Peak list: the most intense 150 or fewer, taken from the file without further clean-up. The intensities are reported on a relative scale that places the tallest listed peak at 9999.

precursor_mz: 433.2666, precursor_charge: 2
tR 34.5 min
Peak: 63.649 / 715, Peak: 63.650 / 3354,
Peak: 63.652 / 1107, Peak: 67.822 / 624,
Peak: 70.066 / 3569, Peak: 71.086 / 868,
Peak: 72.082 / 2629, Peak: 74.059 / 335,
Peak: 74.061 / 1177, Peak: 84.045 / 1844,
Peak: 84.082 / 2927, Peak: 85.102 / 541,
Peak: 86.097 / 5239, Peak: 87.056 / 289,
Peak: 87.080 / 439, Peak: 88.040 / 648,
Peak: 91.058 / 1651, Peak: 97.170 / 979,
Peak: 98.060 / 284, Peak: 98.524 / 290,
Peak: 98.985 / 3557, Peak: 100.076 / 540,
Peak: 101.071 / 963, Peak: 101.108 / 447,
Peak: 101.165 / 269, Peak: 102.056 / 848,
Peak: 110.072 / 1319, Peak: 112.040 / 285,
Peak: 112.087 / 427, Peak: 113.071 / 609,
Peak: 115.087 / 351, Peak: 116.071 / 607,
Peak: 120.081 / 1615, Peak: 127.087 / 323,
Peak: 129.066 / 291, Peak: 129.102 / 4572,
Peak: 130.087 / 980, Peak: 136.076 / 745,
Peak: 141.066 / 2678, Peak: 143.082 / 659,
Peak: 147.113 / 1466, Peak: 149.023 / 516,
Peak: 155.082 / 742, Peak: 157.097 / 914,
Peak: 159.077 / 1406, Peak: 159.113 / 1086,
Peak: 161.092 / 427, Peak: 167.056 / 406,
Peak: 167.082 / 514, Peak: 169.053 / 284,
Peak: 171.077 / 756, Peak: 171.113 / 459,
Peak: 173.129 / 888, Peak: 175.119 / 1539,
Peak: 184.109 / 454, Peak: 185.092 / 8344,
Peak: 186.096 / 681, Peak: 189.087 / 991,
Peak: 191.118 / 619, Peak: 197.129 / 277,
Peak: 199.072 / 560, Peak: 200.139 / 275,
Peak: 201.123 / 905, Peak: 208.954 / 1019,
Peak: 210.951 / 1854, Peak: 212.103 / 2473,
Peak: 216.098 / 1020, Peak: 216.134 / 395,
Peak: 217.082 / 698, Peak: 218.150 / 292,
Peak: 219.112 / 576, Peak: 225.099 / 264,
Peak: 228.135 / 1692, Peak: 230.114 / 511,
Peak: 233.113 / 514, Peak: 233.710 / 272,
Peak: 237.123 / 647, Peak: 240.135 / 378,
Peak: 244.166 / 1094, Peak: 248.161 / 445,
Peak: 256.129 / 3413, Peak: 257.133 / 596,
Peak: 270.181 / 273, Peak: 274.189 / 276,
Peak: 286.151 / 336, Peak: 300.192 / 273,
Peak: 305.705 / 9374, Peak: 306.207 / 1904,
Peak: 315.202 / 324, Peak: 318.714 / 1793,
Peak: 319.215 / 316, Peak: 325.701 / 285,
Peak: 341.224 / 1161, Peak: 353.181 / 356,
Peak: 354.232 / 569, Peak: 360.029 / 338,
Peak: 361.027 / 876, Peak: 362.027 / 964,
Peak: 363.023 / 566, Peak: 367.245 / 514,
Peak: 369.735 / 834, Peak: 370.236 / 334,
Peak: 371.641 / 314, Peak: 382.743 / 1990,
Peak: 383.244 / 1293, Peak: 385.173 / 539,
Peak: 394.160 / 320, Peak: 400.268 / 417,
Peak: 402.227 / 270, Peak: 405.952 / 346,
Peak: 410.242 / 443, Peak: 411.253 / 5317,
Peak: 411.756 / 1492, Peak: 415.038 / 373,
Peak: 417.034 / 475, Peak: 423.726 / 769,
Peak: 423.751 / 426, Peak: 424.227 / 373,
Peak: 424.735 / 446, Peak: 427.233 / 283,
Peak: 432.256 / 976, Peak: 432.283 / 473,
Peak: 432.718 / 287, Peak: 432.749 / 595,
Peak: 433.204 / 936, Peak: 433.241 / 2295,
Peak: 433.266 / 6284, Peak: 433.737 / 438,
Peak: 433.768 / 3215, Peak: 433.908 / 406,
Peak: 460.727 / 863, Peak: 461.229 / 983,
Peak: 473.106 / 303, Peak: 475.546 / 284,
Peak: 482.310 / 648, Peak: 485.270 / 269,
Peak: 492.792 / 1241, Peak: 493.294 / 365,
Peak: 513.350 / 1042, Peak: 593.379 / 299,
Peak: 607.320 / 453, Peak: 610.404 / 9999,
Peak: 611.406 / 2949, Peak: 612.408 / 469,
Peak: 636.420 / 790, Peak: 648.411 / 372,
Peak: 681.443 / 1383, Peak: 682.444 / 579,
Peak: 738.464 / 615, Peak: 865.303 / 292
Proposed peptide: SPAVVHKK [55%]; or something unlisted [45%]
Peak assignments:
- imm(P), 70.066
- imm(V), 72.082
- imm(K-NH3), 84.082
- imm(K), 101.108
- imm(H), 110.072
- y1-H2O, 129.102
- y1-NH3, 130.087
- y1, 147.113
- a2, 157.097
- b2-H2O, 167.082
- b2, 185.092
- b2 iso1, 186.096
- a3, 228.135
- b3, 256.129
- b3 iso1, 257.133
- internal AVV, 270.181
- y5(2+), 305.705
- y5(2+) iso1, 306.207
- y6(2+), 341.224
- precursor(2+), 433.266
- precursor(2+) iso1, 433.768
- y5-NH3, 593.379
- y5, 610.404
- y5 iso1, 611.406
- y5 iso2, 612.408
- y6, 681.443
- y6 iso1, 682.444

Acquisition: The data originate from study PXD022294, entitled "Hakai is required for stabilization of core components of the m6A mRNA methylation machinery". Taxonomy: Drosophila melanogaster. Sample details: strain: S2R+; material: cells; genotype: control knockdown (lacZ dsRNA). The peptides result from digestion with trypsin. Fragment spectra were generated by HCD and measured on Q Exactive Plus.